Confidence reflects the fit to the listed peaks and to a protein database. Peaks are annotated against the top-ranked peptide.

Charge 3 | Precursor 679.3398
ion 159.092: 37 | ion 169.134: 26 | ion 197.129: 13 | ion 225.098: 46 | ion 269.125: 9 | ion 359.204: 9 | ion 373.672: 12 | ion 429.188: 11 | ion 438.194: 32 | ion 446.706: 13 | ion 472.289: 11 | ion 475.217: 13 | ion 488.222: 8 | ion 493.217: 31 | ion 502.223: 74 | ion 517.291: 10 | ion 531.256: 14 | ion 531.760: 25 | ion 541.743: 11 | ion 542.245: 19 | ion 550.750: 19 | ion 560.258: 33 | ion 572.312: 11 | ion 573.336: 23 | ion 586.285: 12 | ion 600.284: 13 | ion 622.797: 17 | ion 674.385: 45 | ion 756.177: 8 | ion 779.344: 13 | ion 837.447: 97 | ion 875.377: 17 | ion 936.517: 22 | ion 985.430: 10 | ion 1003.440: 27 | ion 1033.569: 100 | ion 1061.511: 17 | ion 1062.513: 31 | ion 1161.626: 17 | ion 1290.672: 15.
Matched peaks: 359.204 y3 | 472.289 y4 | 573.336 y5 | 674.385 y6 | 837.447 y7 | 936.517 y8 | 1033.569 y9 | 517.291 y9++ | 1161.626 y10 | 1290.672 y11 | 225.098 b2 | 560.258 b5 | 373.672 b6++ | 875.377 b7 | 438.194 b7++ | 1003.440 b8 | 502.223 b8++ | 550.750 b9++ | 600.284 b10++ | 572.312 y10-H2O++ | 542.245 b5-H2O | 429.188 b7-H2O++ | 985.430 b8-H2O | 493.217 b8-H2O++ | 541.743 b9-H2O++ | 169.134 internal PV-CO | 197.129 internal PV | 779.344 internal PTHWEQ | 159.092 imm W
Leading candidate: HSPTHWEQPVYTTLSRP
Certainty: near certain, 99%
Monoisotopic mass: 2034.9912 Da
Share of listed intensity explained: 83%
Protein match: Transcription factor SOX-10 (SOX10, P56693)
Species: Homo sapiens
Order not shown by the fragments: H1-S2, P3-H5, S15-P17

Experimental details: The specimen is from Homo sapiens. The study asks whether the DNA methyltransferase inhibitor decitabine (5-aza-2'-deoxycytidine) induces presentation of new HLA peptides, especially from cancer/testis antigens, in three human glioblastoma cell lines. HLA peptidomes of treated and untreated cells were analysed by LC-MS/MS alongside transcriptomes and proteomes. Fragmented using HCD.